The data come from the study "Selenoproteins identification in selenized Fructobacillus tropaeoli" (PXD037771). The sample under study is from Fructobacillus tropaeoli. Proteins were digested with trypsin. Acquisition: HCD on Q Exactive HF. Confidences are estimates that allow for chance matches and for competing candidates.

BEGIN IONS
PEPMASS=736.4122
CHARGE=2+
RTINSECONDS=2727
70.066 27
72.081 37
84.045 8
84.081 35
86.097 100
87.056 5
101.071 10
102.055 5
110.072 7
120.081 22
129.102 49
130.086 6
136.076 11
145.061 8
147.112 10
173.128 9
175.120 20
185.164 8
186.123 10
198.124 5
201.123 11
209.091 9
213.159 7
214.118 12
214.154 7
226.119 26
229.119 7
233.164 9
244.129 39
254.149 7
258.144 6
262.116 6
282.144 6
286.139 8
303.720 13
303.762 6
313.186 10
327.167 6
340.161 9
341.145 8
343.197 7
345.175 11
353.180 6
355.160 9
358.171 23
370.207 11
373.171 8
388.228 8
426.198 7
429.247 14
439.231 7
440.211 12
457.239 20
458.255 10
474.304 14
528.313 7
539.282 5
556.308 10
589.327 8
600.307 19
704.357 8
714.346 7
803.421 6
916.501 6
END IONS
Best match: DKNVVLVDDSLVR
Reliability: 99%
Calculated mass: 1470.8042 Da
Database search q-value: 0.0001
From protein: Amidophosphoribosyltransferase (purF, A0ABN9YYV0)
Position in protein: 361-373
Taxon: Fructobacillus tropaeoli
Measured neutral mass: 1470.810 Da
Peak assignments:
m/z 175.12: y1
m/z 474.30: y4
m/z 589.33: y5
m/z 704.36: y6
m/z 803.42: y7
m/z 916.50: y8
m/z 244.13: b2
m/z 358.17: b3
m/z 457.24: b4
m/z 556.31: b5
m/z 226.12: b2-H2O
m/z 340.16: b3-H2O
m/z 341.15: b3-NH3
m/z 439.23: b4-H2O
m/z 440.21: b4-NH3
m/z 539.28: b5-NH3
m/z 429.25: a4
m/z 528.31: a5
m/z 173.13: internal SL-CO
m/z 185.16: internal VL-CO
m/z 186.12: internal NV-CO
m/z 201.12: internal SL
m/z 213.16: internal VL
m/z 214.12: internal NV
m/z 313.19: internal NVV
m/z 72.08: imm(V)
m/z 84.08: imm(K-NH3)
m/z 86.10: imm(L/I)
m/z 87.06: imm(N)